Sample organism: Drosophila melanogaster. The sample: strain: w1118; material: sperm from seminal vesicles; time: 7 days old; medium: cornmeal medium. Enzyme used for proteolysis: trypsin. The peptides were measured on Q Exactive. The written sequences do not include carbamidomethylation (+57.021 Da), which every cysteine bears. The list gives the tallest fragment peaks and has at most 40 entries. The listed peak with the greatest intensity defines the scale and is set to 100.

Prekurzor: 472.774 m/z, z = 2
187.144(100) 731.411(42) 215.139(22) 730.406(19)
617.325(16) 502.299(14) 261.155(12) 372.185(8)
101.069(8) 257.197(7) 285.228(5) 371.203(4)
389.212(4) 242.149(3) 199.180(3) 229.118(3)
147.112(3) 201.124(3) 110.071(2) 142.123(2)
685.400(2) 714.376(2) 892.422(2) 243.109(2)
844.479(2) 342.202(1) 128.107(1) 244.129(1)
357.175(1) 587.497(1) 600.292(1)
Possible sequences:
* TLLDIQNK (confident, 99%)
Modified residues: none; Molecular formula: C41H73N11O14; Calculated mass: 943.5338 Da; Intensity explained: 76%; Bond coverage: 6 of 7; Protein match: AT05261p (CG31652, Q58CJ1); Protein positions: 1660-1667; Neutral mass: 943.533 Da
Fragment ions:
187.144(100)(a(2)) 731.411(42)(n/a) 215.139(22)(b(2)) 730.406(19)(y(6))
617.325(16)(y(5)) 502.299(14)(y(4)) 261.155(12)(y(2)) 372.185(8)(y(3)-17)
101.069(8)(imm(Q)) 257.197(7)(n/a) 285.228(5)(n/a) 371.203(4)(y(3)-18)
389.212(4)(y(3)) 242.149(3)(int IQ) 199.180(3)(n/a) 229.118(3)(int LD)
147.112(3)(y(1)) 201.124(3)(int LD-28) 110.071(2)(n/a) 142.123(2)(n/a)
685.400(2)(n/a) 714.376(2)(n/a) 892.422(2)(n/a) 243.109(2)(int QN)
844.479(2)(n/a) 342.202(1)(int LLD) 128.107(1)(n/a) 244.129(1)(y(2)-17)
357.175(1)(int DIQ) 587.497(1)(n/a) 600.292(1)(y(5)-17)